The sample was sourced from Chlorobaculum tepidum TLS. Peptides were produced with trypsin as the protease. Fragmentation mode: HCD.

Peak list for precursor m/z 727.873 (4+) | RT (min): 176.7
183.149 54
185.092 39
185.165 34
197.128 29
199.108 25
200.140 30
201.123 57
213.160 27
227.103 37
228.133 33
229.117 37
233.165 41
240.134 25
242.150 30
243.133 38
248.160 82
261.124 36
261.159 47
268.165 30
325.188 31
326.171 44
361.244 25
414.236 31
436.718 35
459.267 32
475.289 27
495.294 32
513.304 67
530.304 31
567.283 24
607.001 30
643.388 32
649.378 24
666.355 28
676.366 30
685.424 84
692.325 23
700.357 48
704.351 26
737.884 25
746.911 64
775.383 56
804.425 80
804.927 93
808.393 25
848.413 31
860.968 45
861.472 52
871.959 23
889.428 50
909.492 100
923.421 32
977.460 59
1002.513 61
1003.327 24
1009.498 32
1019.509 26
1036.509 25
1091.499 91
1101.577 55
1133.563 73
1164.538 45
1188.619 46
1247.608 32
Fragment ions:
ion	m/z
y15++	909.492
y13++ M+1	804.927
b10+	1091.499
y6+	685.424
y2+	248.160
y13++	804.425
b5+	513.304
y12++	746.911
b9+	977.460
y14++ M+1	861.472
y14++	860.968
internal PLD	326.171
b5-H2O+	495.294
b8+	848.413
internal NPL	325.188
b4+	414.236
b6+	676.366
y4+	475.289
y3+	361.244
b4-NH3++	199.108
Likeliest peptide: VGEKVYGDENPLDIFFREDPINITK
Confidence: 98%
Mods: none | Share of listed intensity explained: 41% | Bonds covered: 13 of 24 | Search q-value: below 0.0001 | Protein: arsenite-transporting ATPase (CT0980, Q8KDR5) | Location: 301-325 | Stretches of unproven order: V1-K4, G7-D8, I14-D19, P20-I21, T24-K25